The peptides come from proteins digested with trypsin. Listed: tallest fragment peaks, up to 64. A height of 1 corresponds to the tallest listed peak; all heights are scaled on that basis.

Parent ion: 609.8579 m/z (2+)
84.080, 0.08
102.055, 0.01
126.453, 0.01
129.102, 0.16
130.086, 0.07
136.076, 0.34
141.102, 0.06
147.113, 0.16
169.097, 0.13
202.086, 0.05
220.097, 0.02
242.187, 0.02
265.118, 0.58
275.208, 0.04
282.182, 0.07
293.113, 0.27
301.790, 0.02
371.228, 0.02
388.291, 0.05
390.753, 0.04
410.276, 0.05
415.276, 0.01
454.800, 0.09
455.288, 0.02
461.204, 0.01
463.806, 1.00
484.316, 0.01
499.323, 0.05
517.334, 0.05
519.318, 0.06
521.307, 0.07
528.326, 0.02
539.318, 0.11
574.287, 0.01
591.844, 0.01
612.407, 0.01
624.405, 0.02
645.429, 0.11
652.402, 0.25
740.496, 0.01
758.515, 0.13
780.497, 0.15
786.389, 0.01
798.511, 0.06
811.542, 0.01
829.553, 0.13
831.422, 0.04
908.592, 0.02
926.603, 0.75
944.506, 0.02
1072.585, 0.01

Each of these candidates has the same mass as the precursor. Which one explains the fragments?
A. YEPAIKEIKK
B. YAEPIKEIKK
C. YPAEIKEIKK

Best fit: A
Matched fragment ions of the b and y series: 16 for A, 12 for B and 12 for C.

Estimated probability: 99%
Identified fragments:
imm. K-17: 84.080
imm. E: 102.055
y1-18: 129.102
y1-17: 130.086
imm. Y: 136.076
PA-28 internal: 141.102
y1: 147.113
PA internal: 169.097
IK internal: 242.187
a2: 265.118
y2: 275.208
PAI internal: 282.182
b2: 293.113
IKE internal: 371.228
y3: 388.291
PAIK internal: 410.276
y7^2+: 415.276
y8-18^2+: 454.800
y8-17^2+: 455.288
b4: 461.204
y8^2+: 463.806
IKEI internal: 484.316
y4-18: 499.323
y4: 517.334
y9-18^2+: 519.318
y9^2+: 528.326
PAIKE internal: 539.318
b5: 574.287
y5: 645.429
PAIKEI internal: 652.402
y6-18: 740.496
y6: 758.515
y7-18: 811.542
y7: 829.553
b7: 831.422
y8-18: 908.592
y8: 926.603
b8: 944.506